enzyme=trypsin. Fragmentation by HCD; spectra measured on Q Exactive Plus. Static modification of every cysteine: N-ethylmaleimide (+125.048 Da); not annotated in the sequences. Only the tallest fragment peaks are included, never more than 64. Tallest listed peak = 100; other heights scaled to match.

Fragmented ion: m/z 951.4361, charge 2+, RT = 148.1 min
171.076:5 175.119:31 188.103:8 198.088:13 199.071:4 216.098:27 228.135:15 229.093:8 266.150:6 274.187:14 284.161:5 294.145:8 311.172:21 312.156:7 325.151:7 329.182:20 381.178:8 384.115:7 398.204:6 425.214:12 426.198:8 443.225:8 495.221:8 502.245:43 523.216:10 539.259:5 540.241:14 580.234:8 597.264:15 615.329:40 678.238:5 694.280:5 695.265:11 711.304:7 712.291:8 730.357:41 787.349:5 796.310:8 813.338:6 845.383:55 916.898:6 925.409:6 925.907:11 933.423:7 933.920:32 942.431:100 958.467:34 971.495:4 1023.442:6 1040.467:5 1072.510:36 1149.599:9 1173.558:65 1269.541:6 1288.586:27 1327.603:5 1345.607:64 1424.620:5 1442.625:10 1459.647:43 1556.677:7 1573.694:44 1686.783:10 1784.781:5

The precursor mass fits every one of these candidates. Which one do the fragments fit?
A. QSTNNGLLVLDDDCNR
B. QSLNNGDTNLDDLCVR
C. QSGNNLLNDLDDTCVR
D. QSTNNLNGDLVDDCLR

The answer is B.

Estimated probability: 99%
Peak labels: 175.119 (y1); 274.187 (y2); 502.245 (y3); 615.329 (y4); 730.357 (y5); 845.383 (y6); 958.467 (y7); 1072.510 (y8); 1173.558 (y9); 1288.586 (y10); 1345.607 (y11); 1459.647 (y12); 1573.694 (y13); 787.349 (y13++); 1686.783 (y14); 216.098 (b2); 329.182 (b3); 443.225 (b4); 1327.603 (y11-H2O); 1442.625 (y12-NH3); 1556.677 (y13-NH3); 198.088 (b2-H2O); 199.071 (b2-NH3); 311.172 (b3-H2O); 312.156 (b3-NH3); 425.214 (b4-H2O); 426.198 (b4-NH3); 539.259 (b5-H2O); 540.241 (b5-NH3); 597.264 (b6-NH3); 711.304 (b7-H2O); 712.291 (b7-NH3); 813.338 (b8-NH3); 1040.467 (b10-NH3); 1269.541 (b12-H2O); 188.103 (a2); 942.431 (precursor-H2O++); 228.135 (int(LN)); 229.093 (int(NN))